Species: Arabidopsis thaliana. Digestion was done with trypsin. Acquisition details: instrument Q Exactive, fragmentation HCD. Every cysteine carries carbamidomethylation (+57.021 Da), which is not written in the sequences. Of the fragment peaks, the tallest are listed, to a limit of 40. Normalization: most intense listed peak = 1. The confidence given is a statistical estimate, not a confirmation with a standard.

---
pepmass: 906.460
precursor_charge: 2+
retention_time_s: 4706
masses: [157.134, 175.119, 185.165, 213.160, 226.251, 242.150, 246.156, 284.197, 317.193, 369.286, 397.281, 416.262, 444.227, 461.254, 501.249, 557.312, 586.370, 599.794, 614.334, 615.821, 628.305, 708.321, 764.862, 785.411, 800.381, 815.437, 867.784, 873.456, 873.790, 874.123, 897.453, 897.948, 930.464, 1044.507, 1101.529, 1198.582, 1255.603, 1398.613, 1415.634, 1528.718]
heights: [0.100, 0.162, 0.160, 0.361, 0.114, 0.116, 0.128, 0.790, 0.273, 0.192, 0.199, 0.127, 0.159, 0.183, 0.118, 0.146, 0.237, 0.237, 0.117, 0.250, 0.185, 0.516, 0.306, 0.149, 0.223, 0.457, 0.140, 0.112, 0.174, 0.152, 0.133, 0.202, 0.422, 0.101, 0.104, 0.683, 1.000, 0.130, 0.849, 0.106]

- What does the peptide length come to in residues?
  It has 19 residues.

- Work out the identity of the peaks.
  - 175.119: y1 +R
- 246.156: y2 +A
- 317.193: y3 +A
- 416.262: y4 +V
- 586.370: y6 +GL
- 815.437: y9 +GGD
- 930.464: y10 +N[Deamidated]
- 1044.507: y11 +N
- 1101.529: y12 +G
- 1198.582: y13 +P
- 599.794: y13(2+)
- 1255.603: y14 +G
- 628.305: y14(2+)
- 1415.634: y15 +C
- 708.321: y15(2+)
- 1528.718: y16 +I
- 764.862: y16(2+)
- 800.381: y17(2+) +A
- 213.160: b2 +VL
- 284.197: b3 +A
- 397.281: b4 +I
- 557.312: b5 +C
- 614.334: b6 +G
- 1398.613: y15-17
- 185.165: a2
- 369.286: a4
- 897.453: parent-18(2+)
- 897.948: parent-17(2+)
- 242.150: internal VAA

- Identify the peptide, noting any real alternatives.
  VLAICGPGNN[Deamidated]GGDGLVAAR [0.99]

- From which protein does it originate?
  Pyridoxine/pyridoxamine 5'-phosphate oxidase 1, chloroplastic (PPOX1, Q9LTX3), residues 123 to 141 (other genes whose proteins hold it: 2).

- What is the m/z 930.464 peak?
  The ion at m/z 930.464 is y10, corresponding to the last 10 residues (NGGDGLVAAR), charge 1+.

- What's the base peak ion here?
  m/z 1255.603 is due to y14, that is, the last 14 residues (GPGNNGGDGLVAAR), charge 1+.